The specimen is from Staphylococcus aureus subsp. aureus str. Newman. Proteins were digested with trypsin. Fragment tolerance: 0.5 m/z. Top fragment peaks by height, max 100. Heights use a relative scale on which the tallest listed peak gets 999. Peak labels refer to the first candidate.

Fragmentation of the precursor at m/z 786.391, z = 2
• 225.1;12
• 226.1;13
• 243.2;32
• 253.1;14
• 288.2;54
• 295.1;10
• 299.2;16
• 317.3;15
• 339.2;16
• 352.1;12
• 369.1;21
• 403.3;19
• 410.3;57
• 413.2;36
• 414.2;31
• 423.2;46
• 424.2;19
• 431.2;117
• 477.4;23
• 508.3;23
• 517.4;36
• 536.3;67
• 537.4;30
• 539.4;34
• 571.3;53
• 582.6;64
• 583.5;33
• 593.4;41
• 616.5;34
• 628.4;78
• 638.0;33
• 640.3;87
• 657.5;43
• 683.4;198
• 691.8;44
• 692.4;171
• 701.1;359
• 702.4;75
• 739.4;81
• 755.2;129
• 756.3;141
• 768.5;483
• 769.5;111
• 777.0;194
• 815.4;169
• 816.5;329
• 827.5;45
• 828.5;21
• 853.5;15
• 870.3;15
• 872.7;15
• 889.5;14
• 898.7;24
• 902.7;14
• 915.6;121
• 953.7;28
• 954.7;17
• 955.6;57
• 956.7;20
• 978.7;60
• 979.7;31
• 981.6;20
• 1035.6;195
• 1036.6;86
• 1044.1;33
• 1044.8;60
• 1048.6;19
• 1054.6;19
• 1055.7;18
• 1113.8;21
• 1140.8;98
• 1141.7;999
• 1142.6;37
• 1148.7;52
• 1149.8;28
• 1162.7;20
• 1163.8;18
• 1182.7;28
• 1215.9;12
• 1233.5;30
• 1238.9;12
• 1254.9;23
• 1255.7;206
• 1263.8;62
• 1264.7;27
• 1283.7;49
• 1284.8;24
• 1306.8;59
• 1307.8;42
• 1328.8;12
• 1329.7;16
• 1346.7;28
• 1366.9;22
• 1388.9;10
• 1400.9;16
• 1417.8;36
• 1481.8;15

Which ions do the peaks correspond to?
y4: 410.3
y5 +E: 539.4
y6 +Y: 702.4
y7 +N: 816.5
y8 +V: 915.6
y10 +PE: 1141.7
y11 +N: 1255.7
y11(2+): 628.4
y12(2+) +Q: 692.4
b4: 431.2
b6 +PE: 657.5
b7 +V: 756.3
b10 +NYE: 1162.7
b11 +A: 1233.5
b12 +L: 1346.7
b13 +A: 1417.8
y12-H2O(2+): 683.4
b4-H2O: 413.2
b6-NH3: 640.3
b7-NH3: 739.4
y10+i: 1142.6
b10+i: 1163.8

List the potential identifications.
TSQNPEVNYEALAK(+8) (99%)

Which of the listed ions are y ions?
y4, y5, y6, y7, y8, y10, y11 and y12.

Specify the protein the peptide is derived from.
Chaperone protein ClpB (clpB, Q99VB5), residues 149 to 162.

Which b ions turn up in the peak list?
b4, b6, b7, b10, b11, b12 and b13.